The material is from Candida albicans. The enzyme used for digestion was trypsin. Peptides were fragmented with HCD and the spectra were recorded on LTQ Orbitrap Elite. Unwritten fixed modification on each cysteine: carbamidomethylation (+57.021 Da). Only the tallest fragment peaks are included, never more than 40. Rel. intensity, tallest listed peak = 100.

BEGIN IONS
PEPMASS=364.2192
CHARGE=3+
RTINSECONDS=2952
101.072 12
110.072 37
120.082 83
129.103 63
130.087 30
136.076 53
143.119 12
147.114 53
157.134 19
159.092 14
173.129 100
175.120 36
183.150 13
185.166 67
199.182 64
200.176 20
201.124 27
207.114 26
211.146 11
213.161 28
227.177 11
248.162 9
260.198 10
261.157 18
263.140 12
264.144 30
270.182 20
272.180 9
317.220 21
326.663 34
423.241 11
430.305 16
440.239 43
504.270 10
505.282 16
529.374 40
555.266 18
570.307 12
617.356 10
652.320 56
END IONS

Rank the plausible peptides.
LVLIPDHQR, probability 99%

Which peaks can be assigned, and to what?
101.072 is imm Q; 110.072 is imm H; 175.120 is y1; 185.166 is a2; 213.161 is b2; 326.663 is y5++; 440.239 is y3; 555.266 is y4; 652.320 is y5

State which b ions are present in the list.
b2.

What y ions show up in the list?
y1, y3, y4 and y5.

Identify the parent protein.
DUF155 domain-containing protein (CAALFM_C700610CA, A0A1D8PQM8), residues 164 to 172.